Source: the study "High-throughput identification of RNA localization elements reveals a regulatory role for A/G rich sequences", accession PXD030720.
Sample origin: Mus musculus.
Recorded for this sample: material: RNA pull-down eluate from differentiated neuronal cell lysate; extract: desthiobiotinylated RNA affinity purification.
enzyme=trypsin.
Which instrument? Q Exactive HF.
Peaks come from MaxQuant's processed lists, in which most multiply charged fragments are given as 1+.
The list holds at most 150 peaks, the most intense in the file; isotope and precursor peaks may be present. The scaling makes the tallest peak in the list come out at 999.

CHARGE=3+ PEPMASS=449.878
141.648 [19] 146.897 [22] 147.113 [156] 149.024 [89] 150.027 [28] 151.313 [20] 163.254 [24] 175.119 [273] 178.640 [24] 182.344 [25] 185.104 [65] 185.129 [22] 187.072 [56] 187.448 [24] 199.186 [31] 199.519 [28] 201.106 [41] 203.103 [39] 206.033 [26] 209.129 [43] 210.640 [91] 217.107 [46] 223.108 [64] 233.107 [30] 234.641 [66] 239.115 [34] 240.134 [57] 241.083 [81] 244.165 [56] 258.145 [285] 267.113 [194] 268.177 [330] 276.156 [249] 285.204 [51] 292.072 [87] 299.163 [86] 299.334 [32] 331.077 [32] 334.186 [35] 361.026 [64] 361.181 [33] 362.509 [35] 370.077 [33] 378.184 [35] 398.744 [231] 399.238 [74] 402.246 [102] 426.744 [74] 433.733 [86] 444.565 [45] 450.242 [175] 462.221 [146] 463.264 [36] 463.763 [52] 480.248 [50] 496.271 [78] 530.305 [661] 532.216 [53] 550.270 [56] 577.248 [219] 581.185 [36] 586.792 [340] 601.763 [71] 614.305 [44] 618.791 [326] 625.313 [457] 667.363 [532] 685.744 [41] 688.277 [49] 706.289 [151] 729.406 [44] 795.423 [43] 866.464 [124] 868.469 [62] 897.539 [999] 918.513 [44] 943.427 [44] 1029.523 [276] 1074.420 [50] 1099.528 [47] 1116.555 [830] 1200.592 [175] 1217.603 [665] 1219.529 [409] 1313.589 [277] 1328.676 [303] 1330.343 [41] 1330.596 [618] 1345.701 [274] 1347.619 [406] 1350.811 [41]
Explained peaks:
147.113 y1 +K
276.156 y2 +E
203.103 y3^2+ +E
462.221 y4 +G
577.248 y5 +D
706.289 y6 +E
532.216 y9^2+ +PME
1219.529 y10 +R
285.204 b2 +KR
943.427 b8
258.145 y2-H2O
688.277 y6-H2O
268.177 b2-NH3
496.271 b4-NH3
625.313 b5-NH3
1347.619 precursor
Putative IDs: {"KRPMEEDGEEK": "almost certain, 99%"}
PTMs: none; Molecular formula: C54H90N16O22S; Calculated mass: 1346.6136 Da; Matched intensity: 24%; Backbone bonds with an ion: 8 of 10; Taxon: Mus musculus; Neutral mass: 1346.612 Da; Peptide ends: one end was not made by the enzyme